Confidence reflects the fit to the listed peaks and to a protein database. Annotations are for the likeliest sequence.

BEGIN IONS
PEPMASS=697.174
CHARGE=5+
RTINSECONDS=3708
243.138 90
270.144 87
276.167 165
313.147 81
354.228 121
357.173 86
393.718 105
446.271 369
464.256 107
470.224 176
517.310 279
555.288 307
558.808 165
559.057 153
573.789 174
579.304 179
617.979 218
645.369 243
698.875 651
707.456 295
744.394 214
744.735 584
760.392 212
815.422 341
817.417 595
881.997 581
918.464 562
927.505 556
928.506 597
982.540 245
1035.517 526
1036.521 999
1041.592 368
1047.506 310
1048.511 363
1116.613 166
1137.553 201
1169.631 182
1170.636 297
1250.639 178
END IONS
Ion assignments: 707.46 = y6; 354.23 = y6^2; 882.00 = y15^2; 1116.61 = y20^2; 744.74 = y20^3; 555.29 = b5; 1137.55 = b10; 1250.64 = b11; 760.39 = b14^2; 270.14 = internal PTA; 470.22 = internal PTAAE
Ranking:
- NKPSQPLQEDLPTAAEPLMEVTKQEPPKPLR	about even, 60%
Neutral mass: 3480.834 Da

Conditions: The sample was obtained from Mus musculus. The sample: material: nuclear extract; extract: GFP-trap immunoprecipitate. Protein digestion was performed with trypsin. The instrument was Q Exactive HF-X, and the fragmentation method was HCD.